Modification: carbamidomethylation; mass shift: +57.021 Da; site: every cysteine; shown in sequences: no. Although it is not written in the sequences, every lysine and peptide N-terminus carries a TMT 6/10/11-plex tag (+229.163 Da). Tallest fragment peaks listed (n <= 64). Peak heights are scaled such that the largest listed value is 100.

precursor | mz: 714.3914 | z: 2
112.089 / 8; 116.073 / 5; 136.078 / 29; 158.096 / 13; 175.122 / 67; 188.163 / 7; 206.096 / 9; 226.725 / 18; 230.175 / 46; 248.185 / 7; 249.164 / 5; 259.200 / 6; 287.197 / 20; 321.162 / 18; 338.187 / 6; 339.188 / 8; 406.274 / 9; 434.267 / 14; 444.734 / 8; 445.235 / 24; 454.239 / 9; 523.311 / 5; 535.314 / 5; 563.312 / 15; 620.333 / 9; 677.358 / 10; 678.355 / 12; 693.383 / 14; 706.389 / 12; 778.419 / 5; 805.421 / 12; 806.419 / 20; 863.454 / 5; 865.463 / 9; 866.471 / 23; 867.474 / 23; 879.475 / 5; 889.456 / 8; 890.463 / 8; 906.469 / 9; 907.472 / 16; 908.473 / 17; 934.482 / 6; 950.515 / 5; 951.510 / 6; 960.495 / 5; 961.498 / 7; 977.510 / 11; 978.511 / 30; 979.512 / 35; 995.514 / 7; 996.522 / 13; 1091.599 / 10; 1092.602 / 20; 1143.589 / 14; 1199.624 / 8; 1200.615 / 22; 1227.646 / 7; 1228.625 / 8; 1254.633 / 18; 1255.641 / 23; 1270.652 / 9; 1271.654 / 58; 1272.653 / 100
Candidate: GFEGGQTALYR
Match confidence: firm, 99%
PTMs: only the fixed ones | Precursor mass error: +19.2 ppm | Explained intensity: 32% | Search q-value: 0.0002 | Protein's organism: Arabidopsis thaliana | Measured neutral mass: 1426.768 Da | Residues whose order the peaks leave open: none
Annotation: 112.089 imm(R-NH3), 136.078 imm(Y), 158.096 y1-NH3, 175.122 y1, 230.175 cleaved tag, 259.200 a1, 287.197 b1, 321.162 y2-NH3, 338.187 y2, 406.274 a2, 434.267 b2, 535.314 a3, 563.312 b3, 620.333 b4, 677.358 b5, 805.421 b6, 865.463 y8, 906.469 b7, 960.495 b8-NH3, 977.510 b8

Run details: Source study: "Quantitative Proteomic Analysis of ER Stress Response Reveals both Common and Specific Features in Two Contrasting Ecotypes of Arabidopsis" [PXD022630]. Sample: Arabidopsis thaliana. Experimental condition: material: whole seedlings. The protease used was trypsin. Peptides were fragmented with HCD and the spectra were recorded on Q Exactive.